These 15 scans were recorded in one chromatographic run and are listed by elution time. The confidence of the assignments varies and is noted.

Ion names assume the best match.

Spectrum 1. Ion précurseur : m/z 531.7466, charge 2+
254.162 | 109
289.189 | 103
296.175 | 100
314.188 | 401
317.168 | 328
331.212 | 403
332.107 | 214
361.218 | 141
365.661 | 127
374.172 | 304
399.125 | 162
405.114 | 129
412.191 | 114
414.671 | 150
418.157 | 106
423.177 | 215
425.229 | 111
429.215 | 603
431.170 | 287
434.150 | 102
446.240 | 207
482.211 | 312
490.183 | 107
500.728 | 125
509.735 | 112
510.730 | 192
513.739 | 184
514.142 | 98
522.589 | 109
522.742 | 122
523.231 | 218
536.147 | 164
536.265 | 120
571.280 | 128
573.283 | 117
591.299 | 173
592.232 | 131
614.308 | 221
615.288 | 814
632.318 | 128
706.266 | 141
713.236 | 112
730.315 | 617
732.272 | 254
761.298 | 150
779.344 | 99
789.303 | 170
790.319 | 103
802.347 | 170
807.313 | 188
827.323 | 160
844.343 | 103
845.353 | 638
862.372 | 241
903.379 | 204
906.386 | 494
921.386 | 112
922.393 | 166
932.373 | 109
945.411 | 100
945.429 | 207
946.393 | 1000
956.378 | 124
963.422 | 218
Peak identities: 331.212 (y2 +RR); 446.240 (y3 +D); 632.318 (y4 +W); 374.172 (y5^2 +D); 862.372 (y6 +D); 963.422 (y7 +T); 482.211 (y7^2); 431.170 (b4); 732.272 (b6 +WD); 314.188 (y2-17); 429.215 (y3-17); 614.308 (y4-18); 615.288 (y4-17); 730.315 (y5-17); 365.661 (y5-17^2); 845.353 (y6-17); 423.177 (y6-17^2); 945.411 (y7-18); 946.393 (y7-17); 522.742 (parent-18^2); 523.231 (parent-17^2); 332.107 (internal-TDD)
First choice: VTDDWDRR [high, 98%]
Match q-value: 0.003
Observed mass: 1061.479 Da

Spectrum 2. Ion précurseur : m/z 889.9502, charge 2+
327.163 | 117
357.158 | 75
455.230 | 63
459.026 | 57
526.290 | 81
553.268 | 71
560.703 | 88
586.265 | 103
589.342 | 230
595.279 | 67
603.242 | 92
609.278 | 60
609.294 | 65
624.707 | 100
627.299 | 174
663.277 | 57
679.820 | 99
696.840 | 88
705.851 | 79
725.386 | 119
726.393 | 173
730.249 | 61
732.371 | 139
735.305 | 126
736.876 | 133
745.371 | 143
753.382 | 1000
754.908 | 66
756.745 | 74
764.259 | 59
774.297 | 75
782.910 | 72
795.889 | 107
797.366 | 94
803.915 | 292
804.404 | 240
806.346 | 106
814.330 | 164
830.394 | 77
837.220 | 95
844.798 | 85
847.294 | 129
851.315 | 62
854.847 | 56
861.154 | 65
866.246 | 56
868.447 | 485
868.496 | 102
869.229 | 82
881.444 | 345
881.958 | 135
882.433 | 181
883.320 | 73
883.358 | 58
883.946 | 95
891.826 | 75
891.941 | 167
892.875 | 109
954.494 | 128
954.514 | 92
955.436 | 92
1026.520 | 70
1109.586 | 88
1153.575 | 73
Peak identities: none
First choice: no confident match
Observed mass: 1777.886 Da

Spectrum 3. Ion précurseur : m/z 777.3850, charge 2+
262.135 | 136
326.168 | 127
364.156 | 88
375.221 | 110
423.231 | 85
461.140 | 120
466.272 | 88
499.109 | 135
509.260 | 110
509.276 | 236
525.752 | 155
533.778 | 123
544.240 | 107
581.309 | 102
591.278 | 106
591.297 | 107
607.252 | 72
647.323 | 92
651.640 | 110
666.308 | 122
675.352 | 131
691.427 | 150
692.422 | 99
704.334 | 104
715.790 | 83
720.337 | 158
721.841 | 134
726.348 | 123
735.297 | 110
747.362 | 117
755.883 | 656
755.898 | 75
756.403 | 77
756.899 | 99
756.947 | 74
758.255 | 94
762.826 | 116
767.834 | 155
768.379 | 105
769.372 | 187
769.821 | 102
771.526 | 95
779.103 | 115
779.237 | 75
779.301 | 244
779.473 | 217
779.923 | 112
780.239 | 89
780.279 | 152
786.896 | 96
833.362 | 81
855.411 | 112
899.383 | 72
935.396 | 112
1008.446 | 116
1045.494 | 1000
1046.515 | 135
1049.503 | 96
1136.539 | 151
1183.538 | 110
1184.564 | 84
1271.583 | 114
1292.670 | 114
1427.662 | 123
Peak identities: 262.135 (y2 +DK); 375.221 (y3 +I); 591.297 (y5 +SE); 720.337 (y6 +E); 1045.494 (y9 +PLD); 509.276 (b4); 525.752 (b9^2); 704.334 (b12^2 +EID); 768.379 (parent-18^2); 326.168 (internal-PLD)
First choice: LK[Carbamyl]SHPLDESEIDK [medium, 70%] or [Carbamyl]-LKSHPLDESEIDK [very low, 15%]
Same sequence; the site is what is uncertain.
Observed mass: 1552.755 Da

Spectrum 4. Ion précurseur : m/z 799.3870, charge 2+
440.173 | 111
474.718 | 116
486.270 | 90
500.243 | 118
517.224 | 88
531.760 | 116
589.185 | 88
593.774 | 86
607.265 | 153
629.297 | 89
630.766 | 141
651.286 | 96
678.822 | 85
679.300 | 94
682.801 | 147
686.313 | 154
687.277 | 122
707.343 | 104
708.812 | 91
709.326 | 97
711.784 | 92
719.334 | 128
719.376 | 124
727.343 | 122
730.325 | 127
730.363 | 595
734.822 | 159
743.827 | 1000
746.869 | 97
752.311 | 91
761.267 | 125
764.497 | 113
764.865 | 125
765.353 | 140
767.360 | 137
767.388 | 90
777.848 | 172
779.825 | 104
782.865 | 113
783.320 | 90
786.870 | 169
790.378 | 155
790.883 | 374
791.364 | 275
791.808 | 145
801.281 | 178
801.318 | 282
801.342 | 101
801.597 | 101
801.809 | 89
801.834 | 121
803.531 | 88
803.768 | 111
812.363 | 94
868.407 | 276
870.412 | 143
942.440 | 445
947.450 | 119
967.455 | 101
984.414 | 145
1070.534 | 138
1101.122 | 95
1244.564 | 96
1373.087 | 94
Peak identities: 730.363 (y6); 942.440 (y8 +PD); 1070.534 (y9 +K); 868.407 (b9); 486.270 (y4-18); 440.173 (b5-17); 947.450 (b10-18); 474.718 (b10-17^2); 790.378 (parent-18^2); 790.883 (parent-17^2)
First choice: EGGNVAKPDPEVTER [low, 50%]
Observed mass: 1596.759 Da

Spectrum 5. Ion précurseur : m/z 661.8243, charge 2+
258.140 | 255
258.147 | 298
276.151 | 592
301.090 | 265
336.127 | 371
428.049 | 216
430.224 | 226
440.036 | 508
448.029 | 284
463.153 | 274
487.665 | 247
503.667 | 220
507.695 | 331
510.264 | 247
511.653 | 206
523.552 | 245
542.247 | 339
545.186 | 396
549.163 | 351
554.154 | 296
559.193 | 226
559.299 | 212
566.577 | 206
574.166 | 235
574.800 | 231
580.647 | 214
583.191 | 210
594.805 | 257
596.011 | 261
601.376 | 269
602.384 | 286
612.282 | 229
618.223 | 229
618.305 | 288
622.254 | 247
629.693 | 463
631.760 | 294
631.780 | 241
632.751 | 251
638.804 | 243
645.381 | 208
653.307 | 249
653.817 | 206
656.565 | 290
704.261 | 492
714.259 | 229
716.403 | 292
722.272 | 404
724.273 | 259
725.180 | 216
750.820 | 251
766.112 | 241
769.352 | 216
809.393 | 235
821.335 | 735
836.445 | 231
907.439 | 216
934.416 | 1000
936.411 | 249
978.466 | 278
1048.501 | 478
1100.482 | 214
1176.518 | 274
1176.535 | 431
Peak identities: 276.151 (y2 +EK); 601.376 (y5 +VLL); 716.403 (y6 +D); 336.127 (b3 +HT[Dehydrated]D); 722.272 (b7); 821.335 (b8 +V); 934.416 (b9 +L); 1176.535 (b11 +LE); 258.147 (y2-18); 704.261 (b7-18); 653.307 (parent-17^2)
First choice: HT[Dehydrated]DAAEDVLLEK [low, 40%] or HTD[Dehydrated]AAEDVLLEK [very low, 25%] or HTDAAE[Dehydrated]DVLLEK [very low, 15%]
Same sequence; the site is what is uncertain.
Observed mass: 1321.634 Da

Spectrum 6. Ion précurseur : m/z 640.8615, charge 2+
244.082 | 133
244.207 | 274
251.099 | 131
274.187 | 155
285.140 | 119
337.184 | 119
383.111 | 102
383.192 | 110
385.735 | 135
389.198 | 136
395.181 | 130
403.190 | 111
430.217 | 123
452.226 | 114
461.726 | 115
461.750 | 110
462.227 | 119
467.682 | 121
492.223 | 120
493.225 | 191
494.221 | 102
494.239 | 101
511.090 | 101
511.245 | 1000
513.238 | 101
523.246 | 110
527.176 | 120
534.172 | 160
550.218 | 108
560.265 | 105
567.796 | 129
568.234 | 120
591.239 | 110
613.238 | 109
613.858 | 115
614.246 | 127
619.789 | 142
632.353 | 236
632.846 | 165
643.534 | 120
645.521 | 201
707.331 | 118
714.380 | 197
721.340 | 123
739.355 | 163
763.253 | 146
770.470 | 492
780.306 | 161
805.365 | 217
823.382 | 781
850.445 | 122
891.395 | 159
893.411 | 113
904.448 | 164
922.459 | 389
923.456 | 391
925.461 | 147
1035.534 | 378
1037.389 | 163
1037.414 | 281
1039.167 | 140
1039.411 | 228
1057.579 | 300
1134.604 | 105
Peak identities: none
First choice: none found
Observed mass: 1279.708 Da

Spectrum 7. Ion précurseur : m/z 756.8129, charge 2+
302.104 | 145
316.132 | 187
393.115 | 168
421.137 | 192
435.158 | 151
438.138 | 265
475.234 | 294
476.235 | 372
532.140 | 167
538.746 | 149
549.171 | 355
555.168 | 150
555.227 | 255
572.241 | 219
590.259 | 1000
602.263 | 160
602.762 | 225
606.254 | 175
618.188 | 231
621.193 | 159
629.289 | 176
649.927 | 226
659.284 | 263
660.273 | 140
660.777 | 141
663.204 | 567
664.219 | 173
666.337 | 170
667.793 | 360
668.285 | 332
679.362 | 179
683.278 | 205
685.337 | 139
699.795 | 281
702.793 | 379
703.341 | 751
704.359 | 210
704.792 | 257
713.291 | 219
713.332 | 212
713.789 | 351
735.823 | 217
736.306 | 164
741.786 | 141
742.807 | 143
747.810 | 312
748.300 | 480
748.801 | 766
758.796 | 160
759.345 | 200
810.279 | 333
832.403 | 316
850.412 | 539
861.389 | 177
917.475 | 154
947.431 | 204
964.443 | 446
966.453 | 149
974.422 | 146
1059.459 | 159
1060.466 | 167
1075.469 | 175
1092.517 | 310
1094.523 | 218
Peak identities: 475.234 (y3 +YHR); 590.259 (y4 +D); 703.341 (y5 +L); 850.412 (y6 +F); 964.443 (y7 +N); 1075.469 (y8 +Q[Ammonia-loss]); 699.795 (y10^2 +C[Carbamidomethyl]Y); 438.138 (b3 +NC[Carbamidomethyl]Y); 549.171 (b4 +Q[Ammonia-loss]); 663.204 (b5 +N); 810.279 (b6 +F); 572.241 (y4-18); 685.337 (y5-18); 832.403 (y6-18); 947.431 (y7-17); 532.140 (b4-17); 747.810 (parent-18^2); 748.300 (parent-17^2); 748.801 (parent-17^2+i)
First choice: NC[Carbamidomethyl]YQ[Ammonia-loss]NFLDYHR [low, 40%] or N[Ammonia-loss]C[Carbamidomethyl]YQNFLDYHR [very low, 30%]
Same sequence; the site is what is uncertain.
Observed mass: 1511.611 Da

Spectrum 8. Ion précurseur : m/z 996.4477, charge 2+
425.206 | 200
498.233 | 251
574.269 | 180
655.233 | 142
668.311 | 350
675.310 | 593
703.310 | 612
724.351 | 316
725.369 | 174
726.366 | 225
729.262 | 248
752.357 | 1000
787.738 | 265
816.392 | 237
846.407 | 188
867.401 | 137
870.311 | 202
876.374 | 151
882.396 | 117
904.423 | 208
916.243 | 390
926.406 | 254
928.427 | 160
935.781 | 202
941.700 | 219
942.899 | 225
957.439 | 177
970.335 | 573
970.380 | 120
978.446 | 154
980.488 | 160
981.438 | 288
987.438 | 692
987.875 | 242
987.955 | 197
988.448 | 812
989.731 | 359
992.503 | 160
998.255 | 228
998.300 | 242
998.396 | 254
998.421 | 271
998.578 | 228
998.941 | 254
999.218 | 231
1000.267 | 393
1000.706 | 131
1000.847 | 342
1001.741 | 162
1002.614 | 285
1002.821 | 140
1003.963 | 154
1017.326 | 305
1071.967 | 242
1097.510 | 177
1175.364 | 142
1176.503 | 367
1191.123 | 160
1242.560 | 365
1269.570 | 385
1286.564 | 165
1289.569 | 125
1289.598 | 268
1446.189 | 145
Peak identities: 724.351 (y6); 926.406 (y8 +SD); 1176.503 (y10 +YS); 1289.598 (y11 +I); 867.401 (y15^2); 703.310 (b6); 816.392 (b7 +I); 498.233 (y9-18^2); 675.310 (a6); 987.438 (parent-18^2); 987.955 (parent-17^2)
First choice: EELGHHIYSSDSSFEVR [low, 55%]
Observed mass: 1990.881 Da

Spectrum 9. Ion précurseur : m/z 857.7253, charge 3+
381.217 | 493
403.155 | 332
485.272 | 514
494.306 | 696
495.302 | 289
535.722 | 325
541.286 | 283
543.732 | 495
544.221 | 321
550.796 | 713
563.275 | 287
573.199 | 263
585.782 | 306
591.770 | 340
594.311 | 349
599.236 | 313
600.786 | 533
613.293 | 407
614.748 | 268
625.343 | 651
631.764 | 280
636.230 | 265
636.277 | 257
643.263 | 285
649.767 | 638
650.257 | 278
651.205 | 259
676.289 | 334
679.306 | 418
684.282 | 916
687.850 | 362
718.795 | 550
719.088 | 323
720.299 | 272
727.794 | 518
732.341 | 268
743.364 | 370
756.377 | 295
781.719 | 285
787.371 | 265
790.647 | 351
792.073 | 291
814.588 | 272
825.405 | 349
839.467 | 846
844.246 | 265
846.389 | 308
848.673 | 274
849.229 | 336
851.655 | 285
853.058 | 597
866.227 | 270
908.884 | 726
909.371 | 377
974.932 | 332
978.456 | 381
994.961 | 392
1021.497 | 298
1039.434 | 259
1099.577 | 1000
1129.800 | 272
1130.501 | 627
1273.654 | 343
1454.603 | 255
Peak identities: 381.217 (y3 +PHK); 494.306 (y4 +L); 625.343 (y5 +M); 839.467 (y7 +TI); 1099.577 (y9 +PY); 1273.654 (y11 +SS); 687.850 (y12^2 +T); 485.272 (b5); 599.236 (b10^2); 649.767 (b11^2 +T); 1039.434 (b18^2); 541.286 (y9-18^2); 743.364 (y13-17^2); 994.961 (y17-98^2); 600.786 (b11-98^2); 684.282 (b12-18^2); 1454.603 (b13-18); 727.794 (b13-18^2); 908.884 (b16-17^2)
First choice: LAQTAS[Phospho]KEC[Carbamidomethyl]QTSSPYTIMLPHK [low, 60%] or LAQT[Phospho]ASKEC[Carbamidomethyl]QTSSPYTIMLPHK [very low, 10%]
Same sequence; the site is what is uncertain.
Observed mass: 2570.154 Da

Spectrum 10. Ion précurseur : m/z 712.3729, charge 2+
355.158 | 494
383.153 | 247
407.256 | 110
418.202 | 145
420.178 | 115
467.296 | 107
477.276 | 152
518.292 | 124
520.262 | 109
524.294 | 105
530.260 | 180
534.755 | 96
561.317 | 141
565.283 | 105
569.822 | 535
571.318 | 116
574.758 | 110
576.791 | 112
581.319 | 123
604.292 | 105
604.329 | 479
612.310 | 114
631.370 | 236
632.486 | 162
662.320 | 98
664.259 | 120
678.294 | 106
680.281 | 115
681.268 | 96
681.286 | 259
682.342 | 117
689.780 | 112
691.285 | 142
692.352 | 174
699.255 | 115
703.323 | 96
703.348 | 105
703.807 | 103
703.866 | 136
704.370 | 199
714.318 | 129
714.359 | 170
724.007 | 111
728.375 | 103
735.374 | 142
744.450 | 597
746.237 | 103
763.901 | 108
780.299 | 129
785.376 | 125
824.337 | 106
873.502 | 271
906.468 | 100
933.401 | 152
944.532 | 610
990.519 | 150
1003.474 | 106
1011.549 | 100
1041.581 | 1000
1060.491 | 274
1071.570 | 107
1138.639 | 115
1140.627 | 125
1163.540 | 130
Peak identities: 518.292 (y4); 631.370 (y5 +L); 744.450 (y6 +I); 873.502 (y7 +E); 944.532 (y8 +A); 1041.581 (y9 +P); 1138.639 (y10 +P); 569.822 (y10^2); 604.329 (y11^2 +S[Dehydrated]); 383.153 (b4); 680.281 (b7 +PAE); 561.317 (y10-17^2); 355.158 (a4); 703.866 (parent-17^2); 704.370 (parent-17^2+i)
First choice: TDS[Dehydrated]PPAEILELTR [medium, 65%] or T[Dehydrated]DSPPAEILELTR [very low, 15%] or TD[Dehydrated]SPPAEILELTR [very low, 10%]
Same sequence; the site is what is uncertain.
Observed mass: 1422.731 Da

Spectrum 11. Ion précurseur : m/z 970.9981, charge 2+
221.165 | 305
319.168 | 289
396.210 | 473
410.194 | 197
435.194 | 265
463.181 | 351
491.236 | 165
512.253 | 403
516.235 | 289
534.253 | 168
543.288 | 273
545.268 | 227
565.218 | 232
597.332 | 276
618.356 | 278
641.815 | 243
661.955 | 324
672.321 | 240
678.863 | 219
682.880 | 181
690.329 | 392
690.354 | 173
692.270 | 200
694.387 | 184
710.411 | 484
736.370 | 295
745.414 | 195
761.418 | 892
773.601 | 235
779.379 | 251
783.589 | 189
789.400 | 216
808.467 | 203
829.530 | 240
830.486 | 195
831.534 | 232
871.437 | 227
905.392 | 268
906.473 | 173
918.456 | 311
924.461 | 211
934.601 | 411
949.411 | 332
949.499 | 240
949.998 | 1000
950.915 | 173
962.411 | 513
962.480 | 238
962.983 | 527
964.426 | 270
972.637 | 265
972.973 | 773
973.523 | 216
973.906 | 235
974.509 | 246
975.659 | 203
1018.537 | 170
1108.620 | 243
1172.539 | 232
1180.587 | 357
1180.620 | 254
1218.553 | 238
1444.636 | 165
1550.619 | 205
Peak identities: none
First choice: no reliable match
Observed mass: 1939.982 Da

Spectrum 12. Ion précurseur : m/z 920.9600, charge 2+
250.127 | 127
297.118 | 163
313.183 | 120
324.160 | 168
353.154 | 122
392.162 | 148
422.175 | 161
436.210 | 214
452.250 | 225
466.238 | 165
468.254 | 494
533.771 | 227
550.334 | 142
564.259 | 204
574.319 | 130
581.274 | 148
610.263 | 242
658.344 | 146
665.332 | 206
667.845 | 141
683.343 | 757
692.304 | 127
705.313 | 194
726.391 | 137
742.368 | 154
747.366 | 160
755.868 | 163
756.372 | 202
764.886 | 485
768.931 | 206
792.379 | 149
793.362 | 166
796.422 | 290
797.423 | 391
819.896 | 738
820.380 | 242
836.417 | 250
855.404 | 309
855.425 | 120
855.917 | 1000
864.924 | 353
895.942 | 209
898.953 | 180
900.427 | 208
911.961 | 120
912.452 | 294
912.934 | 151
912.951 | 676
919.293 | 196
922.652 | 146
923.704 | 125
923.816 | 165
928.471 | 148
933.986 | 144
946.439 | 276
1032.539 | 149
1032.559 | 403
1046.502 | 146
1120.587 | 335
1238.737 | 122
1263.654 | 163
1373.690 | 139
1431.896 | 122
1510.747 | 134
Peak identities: 468.254 (y4); 683.343 (y6 +SQ); 796.422 (y7 +I); 1032.559 (y9 +HV); 946.439 (b8); 1373.690 (b12); 1510.747 (b13 +H); 755.868 (b13^2); 819.896 (b14^2 +Q); 855.425 (b15^2 +A); 313.183 (y3-18); 665.332 (y6-18); 705.313 (b6-17); 747.366 (b13-17^2); 911.961 (parent-18^2); 912.452 (parent-17^2); 353.154 (internal-SQH); 466.238 (internal-ISQH); 756.372 (b13^2+i)
First choice: FENAFLSHVISQHQAL [high, 99%]
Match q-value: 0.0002
Observed mass: 1839.905 Da

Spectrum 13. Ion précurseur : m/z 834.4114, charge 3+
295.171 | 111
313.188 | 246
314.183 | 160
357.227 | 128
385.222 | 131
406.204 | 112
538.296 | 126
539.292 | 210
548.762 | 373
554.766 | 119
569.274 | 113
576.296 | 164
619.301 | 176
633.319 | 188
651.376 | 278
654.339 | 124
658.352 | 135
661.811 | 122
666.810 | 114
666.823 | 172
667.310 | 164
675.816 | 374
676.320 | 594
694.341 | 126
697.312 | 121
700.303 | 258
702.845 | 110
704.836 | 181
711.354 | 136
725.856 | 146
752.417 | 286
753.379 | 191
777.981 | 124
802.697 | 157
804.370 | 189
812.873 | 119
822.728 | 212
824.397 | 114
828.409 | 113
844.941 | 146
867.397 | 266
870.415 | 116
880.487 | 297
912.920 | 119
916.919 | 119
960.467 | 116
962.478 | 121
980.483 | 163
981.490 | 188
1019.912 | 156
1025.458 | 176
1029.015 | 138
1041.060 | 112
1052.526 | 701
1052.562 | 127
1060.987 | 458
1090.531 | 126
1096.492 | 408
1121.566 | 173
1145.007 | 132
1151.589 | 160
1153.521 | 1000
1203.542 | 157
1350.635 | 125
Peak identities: 538.296 (y4); 651.376 (y5 +I); 752.417 (y6 +T); 880.487 (y7 +Q); 1052.526 (y9 +N[Deamidated]G); 1151.589 (y10 +V); 576.296 (y10^2); 633.319 (y11^2 +N); 1029.015 (y18^2); 867.397 (b8); 980.483 (b9 +L); 554.766 (b10^2 +Q); 1350.635 (b12 +QN); 675.816 (b12^2); 962.478 (b9-18); 1090.531 (b10-18); 666.823 (b12-18^2); 667.310 (b12-17^2); 916.919 (b17-18^2); 828.409 (parent-18^3); 676.320 (b12^2+i); 981.490 (b9+i)
First choice: EMAIGDHILQQNVN[Deamidated]GQTISLYR [fairly high, 95%]
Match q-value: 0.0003
Observed mass: 2500.212 Da

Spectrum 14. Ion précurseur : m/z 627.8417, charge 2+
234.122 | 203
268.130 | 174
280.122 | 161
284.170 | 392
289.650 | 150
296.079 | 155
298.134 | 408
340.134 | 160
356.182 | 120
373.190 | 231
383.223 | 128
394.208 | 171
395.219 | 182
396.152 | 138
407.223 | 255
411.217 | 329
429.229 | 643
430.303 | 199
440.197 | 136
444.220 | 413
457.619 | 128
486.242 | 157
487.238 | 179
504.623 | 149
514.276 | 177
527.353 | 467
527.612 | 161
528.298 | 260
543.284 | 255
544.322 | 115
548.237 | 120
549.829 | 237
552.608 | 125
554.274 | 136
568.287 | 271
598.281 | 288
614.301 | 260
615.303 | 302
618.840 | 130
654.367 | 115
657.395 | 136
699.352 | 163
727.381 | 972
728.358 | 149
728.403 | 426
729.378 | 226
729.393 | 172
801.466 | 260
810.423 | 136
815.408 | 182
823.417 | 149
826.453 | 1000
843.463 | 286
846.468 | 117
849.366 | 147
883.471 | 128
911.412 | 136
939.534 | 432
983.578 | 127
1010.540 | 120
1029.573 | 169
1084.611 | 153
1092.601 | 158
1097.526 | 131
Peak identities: 284.170 (y2 +HK); 486.242 (y4 +MA); 614.301 (y5 +Q); 727.381 (y6 +I); 826.453 (y7 +V); 939.534 (y8 +L); 429.229 (b4); 528.298 (b5 +V); 298.134 (b3-18); 411.217 (b4-18); 618.840 (parent-18^2); 444.220 (internal-IQMA)
First choice: [Formyl]-LSSLVIQMAHK [fairly high, 90%]
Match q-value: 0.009
Observed mass: 1253.669 Da

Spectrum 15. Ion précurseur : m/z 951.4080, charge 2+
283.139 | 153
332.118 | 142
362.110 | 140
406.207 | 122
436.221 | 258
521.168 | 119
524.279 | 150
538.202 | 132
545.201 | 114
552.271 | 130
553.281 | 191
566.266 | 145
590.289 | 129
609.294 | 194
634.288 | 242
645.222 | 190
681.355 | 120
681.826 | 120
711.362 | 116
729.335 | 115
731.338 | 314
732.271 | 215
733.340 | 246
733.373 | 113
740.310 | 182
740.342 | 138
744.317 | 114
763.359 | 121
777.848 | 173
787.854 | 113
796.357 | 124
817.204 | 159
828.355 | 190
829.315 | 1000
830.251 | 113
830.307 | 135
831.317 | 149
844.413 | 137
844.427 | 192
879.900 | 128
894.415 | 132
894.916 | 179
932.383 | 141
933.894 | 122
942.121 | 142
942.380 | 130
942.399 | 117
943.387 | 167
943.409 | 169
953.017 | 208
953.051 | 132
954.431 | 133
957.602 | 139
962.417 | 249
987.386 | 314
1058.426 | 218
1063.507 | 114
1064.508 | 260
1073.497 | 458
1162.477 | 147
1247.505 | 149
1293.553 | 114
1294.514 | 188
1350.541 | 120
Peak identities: 645.222 (y5); 732.271 (y6 +S); 829.315 (y7 +P); 942.399 (y8 +I); 1162.477 (y10 +GY); 1350.541 (y12 +GM); 796.357 (y14^2 +LQ); 552.271 (b4); 609.294 (b5 +G); 740.342 (b6 +M); 1073.497 (b9 +GYI); 634.288 (y6-98); 731.338 (y7-98); 844.427 (y8-98); 1064.508 (y10-98); 406.207 (b3-18); 943.409 (b8-17); 283.139 (a2); 524.279 (a4)
First choice: YFLQGMGYIPSAS[Phospho]MTR [low, 50%] or YFLQGMGYIPS[Phospho]ASMTR [very low, 25%] or YFLQGMGYIPSASMT[Phospho]R [very low, 10%]
Same sequence; the site is what is uncertain.
Observed mass: 1900.801 Da

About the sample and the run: Proteolysis: trypsin. What were the spectra measured on? timsTOF Pro.